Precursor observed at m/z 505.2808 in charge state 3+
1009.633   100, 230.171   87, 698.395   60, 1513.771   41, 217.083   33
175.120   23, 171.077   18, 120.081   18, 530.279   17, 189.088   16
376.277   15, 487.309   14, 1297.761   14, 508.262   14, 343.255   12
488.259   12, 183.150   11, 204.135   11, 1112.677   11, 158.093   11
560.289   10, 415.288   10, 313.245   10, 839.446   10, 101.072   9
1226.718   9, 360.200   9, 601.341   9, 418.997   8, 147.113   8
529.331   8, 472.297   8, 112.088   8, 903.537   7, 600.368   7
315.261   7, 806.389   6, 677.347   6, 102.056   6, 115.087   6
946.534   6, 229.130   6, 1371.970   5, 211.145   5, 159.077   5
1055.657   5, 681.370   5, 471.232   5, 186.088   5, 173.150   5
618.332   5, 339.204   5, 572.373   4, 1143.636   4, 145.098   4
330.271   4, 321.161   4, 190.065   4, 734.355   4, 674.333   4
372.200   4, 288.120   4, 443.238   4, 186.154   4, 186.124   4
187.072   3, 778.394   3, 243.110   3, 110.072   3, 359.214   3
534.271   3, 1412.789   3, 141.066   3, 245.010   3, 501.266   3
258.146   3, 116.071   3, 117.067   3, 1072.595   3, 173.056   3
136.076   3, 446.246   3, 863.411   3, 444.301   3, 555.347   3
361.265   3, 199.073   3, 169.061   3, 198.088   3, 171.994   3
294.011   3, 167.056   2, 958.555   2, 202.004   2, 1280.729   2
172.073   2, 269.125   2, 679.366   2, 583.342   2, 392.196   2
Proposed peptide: TDANGK(tmt)PLQGGAR [very strong, 99%]
Modifications: a TMT 6/10/11-plex tag on K6; Theoretical neutral mass: 1512.8211 Da; Precursor error: -0.4 ppm; Bond coverage: 10 of 12; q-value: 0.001; From protein: DUF1254 domain-containing protein (H16_B1582, Q0K0V5); Position in protein: 355-367; Stretches of unproven order: G10-A12
Peak labels:
101.072	Q immonium
112.088	R-NH3 immonium
158.093	y1-NH3
175.120	y1
186.088	int(GGA)
189.088	a2
199.073	b2-H2O
217.083	b2
229.130	y2-NH3
230.171	cleaved tag
243.110	int(ANG)
288.120	b3
339.204	int(PLQ)
360.200	y4
471.232	y5-NH3
488.259	y5
529.331	int(NGK(tmt))
600.368	int(ANGK(tmt))
601.341	y6
681.370	y7-NH3
698.395	y7
1055.657	y8
1112.677	y9
1226.718	y10
1280.729	y11-NH3
1297.761	y11
1412.789	y12

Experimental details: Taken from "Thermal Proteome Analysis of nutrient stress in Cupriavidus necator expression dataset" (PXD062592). The sample analysed here came from Cupriavidus necator H16. Proteins were digested with trypsin. What were the spectra measured on? Q Exactive. Where isotope peaks gave a fragment's charge, it was converted to its singly charged m/z.